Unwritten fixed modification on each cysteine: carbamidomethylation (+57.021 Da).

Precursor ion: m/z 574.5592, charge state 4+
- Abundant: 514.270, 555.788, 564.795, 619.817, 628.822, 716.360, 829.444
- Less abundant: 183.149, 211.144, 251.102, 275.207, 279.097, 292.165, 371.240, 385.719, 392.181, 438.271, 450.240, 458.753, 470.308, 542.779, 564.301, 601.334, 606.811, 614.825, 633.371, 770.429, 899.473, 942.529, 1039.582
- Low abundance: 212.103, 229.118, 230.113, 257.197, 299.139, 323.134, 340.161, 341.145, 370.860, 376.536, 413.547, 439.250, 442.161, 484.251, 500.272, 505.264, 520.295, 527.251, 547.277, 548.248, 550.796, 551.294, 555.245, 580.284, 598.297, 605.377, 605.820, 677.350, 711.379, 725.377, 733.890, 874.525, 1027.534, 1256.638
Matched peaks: y2 at 275.207, y3 at 438.271, y4 at 601.334, y5 at 716.360, y6 at 829.444, y7 at 942.529, y8 at 1039.582, y8++ at 520.295, b3 at 371.240, b4 at 470.308, b5 at 633.371, b6 at 770.429, b6++ at 385.719, b7 at 899.473, b7++ at 450.240, b8 at 1027.534, b8++ at 514.270, b9++ at 564.795, b10 at 1256.638, b10++ at 628.822, b11++ at 677.350, b12++ at 733.890, y2-H2O at 257.197, b8-H2O++ at 505.264, b9-H2O++ at 555.788, b10-H2O++ at 619.817, b12-NH3++ at 725.377, a5 at 605.377, internal PL-CO at 183.149, internal PL at 211.144, internal QT-H2O at 212.103, internal ID at 229.118, internal QT at 230.113, internal DY-CO at 251.102, internal DY at 279.097, internal YK at 292.165, internal IDY at 392.181, internal DYY at 442.161, internal IDYY at 555.245
Possible identities:
#1 RLTVYHEQTQPLIDYYKK [firm, 99%]
Mods: none
Calculated monoisotopic mass: 2294.2059 Da
Explained intensity: 82%
Cleavages seen: 14 of 17
Taxon: Roseburia intestinalis
Order taken from the database: R1-T3

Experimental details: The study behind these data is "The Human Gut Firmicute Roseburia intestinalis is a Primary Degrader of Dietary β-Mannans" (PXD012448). This one is from Roseburia intestinalis L1-82. The sample: strain: L1-82; genome: PRJNA30005; medium: YCFA with 0.5% glucose; time: mid-exponential phase. Digested with trypsin. How were the spectra acquired? On Q Exactive, using HCD.